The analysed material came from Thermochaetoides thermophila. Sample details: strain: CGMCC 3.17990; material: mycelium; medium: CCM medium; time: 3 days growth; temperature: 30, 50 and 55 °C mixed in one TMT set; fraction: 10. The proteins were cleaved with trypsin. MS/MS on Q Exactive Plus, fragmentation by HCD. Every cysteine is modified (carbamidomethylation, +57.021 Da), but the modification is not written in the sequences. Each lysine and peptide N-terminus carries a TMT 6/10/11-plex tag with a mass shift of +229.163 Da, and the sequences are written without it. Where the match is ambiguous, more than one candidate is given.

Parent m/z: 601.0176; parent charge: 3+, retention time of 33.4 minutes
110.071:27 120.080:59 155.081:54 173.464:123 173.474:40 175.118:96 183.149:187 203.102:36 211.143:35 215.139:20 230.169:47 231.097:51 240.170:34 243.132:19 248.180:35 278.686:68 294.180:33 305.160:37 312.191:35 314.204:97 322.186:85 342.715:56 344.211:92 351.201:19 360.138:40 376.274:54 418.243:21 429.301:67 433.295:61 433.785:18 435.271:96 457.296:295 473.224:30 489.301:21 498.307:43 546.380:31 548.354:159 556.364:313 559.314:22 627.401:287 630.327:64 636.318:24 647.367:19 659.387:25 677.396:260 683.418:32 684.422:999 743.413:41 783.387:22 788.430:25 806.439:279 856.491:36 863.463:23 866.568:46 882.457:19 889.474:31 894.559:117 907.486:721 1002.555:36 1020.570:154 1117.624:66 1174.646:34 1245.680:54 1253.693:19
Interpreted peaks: 175.118 is y1; 322.186 is y2; 435.271 is y3; 548.354 is y4; 677.396 is y5; 806.439 is y6; 907.486 is y7; 1020.570 is y8; 1117.624 is y9; 559.314 is y9^2; 1174.646 is y10; 1245.680 is y11; 344.211 is b1; 457.296 is b2; 556.364 is b3; 627.401 is b4; 684.422 is b5; 894.559 is b7; 1253.693 is b10; 305.160 is y2-NH3; 418.243 is y3-NH3; 659.387 is y5-H2O; 788.430 is y6-H2O; 889.474 is y7-H2O; 1002.555 is y8-H2O; 429.301 is a2; 866.568 is a7; 155.081 is internal GP; 183.149 is internal PI-CO; 203.102 is internal TE-CO; 211.143 is internal PI; 215.139 is internal IT; 231.097 is internal TE; 243.132 is internal EL; 294.180 is internal PIT-H2O; 312.191 is internal PIT; 360.138 is internal TEE; 473.224 is internal ITEE; 120.080 is immonium F; 230.169 is whole tag
Rank 1: NIVAGPITEELLFR (prob. 0.99)
Modifications: only the fixed ones | Explained intensity: 83% | Source protein: intramembrane prenyl-peptidase Rce1 (CTHT_0023940, G0S535) | Species: Chaetomium thermophilum | Neutral mass: 1800.031 Da | Stretches of unproven order: none